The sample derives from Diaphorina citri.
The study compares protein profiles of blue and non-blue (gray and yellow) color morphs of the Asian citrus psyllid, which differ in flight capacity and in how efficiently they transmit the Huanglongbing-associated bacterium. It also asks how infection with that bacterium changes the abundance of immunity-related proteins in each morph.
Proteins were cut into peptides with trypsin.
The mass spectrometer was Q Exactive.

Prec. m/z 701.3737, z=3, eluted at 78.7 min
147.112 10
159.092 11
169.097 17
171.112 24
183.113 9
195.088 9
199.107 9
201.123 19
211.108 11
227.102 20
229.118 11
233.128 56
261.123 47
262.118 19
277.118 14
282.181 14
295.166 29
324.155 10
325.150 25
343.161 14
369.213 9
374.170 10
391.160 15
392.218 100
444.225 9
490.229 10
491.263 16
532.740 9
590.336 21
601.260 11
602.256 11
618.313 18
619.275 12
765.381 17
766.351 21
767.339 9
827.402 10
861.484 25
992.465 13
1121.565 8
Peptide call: VALPALSPTMEMGTIVSWAK
Estimated probability: 0.90
PTMs: none
Elemental formula: C95H156N22O27S2
Calculated monoisotopic mass: 2101.0952 Da
Mass error: +1.9 ppm
Matched intensity: 18%
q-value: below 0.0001
Source protein: Dihydrolipoamide acetyltransferase component of pyruvate dehydrogenase complex (LOC103512808, A0A3Q0J0I9)
Protein positions: 74-93
Peak annotations:
147.112 10 y1
159.092 11 W immonium
169.097 17 none
171.112 24 b2
183.113 9 none
195.088 9 none
199.107 9 none
201.123 19 y2-NH3
211.108 11 none
227.102 20 none
229.118 11 none
233.128 56 none
261.123 47 none
262.118 19 none
277.118 14 none
282.181 14 none
295.166 29 none
324.155 10 none
325.150 25 none
343.161 14 none
369.213 9 none
374.170 10 none
391.160 15 none
392.218 100 none
444.225 9 none
490.229 10 none
491.263 16 y4
532.740 9 none
590.336 21 y5
601.260 11 none
602.256 11 none
618.313 18 none
619.275 12 none
765.381 17 none
766.351 21 none
767.339 9 none
827.402 10 none
861.484 25 y8
992.465 13 none
1121.565 8 y10